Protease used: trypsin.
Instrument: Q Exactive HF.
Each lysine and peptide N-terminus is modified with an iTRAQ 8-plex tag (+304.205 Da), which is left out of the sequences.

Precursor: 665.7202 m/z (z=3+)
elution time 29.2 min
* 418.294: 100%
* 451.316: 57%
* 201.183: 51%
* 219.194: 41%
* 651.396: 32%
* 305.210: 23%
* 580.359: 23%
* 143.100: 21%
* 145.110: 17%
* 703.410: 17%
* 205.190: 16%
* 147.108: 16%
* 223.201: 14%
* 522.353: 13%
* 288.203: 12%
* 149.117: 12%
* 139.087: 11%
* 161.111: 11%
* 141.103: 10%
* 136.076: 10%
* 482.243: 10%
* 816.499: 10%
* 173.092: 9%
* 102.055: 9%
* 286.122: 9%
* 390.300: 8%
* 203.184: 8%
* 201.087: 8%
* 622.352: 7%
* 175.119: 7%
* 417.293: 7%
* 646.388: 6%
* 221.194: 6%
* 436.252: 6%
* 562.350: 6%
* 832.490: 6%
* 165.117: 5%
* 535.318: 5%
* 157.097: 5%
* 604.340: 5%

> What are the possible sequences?
- IPMGITAENLAEK: 99%

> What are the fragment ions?
102.055 is imm(E), 286.122 is int. PMG, 305.210 is intact tag, 390.300 is a1, 418.294 is b1, 451.316 is y1, 562.350 is y2-18, 580.359 is y2, 646.388 is b3, 651.396 is y3, 703.410 is b4, 816.499 is b5

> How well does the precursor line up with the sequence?
Error in ppm: +2.8 (calculated m/z 665.7183).

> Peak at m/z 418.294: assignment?
The identity of the m/z 418.294 peak is b1: the first residue (I), charge 1+.

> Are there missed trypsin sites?
Missed sites: 0.